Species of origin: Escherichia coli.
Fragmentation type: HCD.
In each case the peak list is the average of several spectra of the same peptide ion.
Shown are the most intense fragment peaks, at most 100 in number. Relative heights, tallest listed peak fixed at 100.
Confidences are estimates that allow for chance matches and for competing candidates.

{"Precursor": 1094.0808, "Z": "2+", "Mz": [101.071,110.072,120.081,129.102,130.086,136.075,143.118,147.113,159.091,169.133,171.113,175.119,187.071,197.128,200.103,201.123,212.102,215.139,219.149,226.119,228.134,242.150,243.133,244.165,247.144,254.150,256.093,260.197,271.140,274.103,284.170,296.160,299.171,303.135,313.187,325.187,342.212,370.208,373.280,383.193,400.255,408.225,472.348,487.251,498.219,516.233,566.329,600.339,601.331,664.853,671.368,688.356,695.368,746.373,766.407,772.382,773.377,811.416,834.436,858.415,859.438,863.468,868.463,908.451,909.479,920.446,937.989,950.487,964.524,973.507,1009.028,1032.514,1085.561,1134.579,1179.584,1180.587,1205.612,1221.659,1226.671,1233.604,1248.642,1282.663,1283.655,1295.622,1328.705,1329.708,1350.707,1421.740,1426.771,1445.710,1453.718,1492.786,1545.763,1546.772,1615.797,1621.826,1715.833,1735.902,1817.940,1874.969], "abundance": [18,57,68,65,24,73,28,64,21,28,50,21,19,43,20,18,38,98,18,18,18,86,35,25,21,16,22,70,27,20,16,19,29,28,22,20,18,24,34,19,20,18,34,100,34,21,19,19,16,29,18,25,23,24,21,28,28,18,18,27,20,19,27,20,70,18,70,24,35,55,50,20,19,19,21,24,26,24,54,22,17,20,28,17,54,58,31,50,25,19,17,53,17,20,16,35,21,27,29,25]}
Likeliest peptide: AVAAGPVEAAEEKTEFDVILK
Posterior probability: 99%
Mods: none
Bonds covered: 15 of 20
Species: Escherichia coli
Stretches of unproven order: A1-V2, P6-V7, E12-K13, T14-E15, F16-D17
Peak identities: F immonium 120.081 | y1-H2O 129.102 | y1-NH3 130.086 | a2 143.118 | y1 147.113 | b2 171.113 | internal-AAG 200.103 | internal-AGP 226.119 | b3 242.150 | internal-GPV 254.150 | y2 260.197 | internal-VAAG 299.171 | b4 313.187 | internal-AGPV 325.187 | a5 342.212 | b5 370.208 | y3 373.280 | internal-GPVE 383.193 | y4 472.348 | b7 566.329 | b8 695.368 | b9 766.407 | y14^2+ 811.416 | b17^2+ 858.415 | y16^2+ 909.479 | y17^2+ 937.989 | y8 964.524 | y18^2+ 973.507 | y19^2+ 1009.028 | precursor-NH3^2+ 1085.561 | b13-H2O 1205.612 | y10 1221.659 | y11 1350.707 | y12 1421.740 | b15 1453.718 | y13 1492.786 | y14 1621.826 | y16 1817.940 | y17 1874.969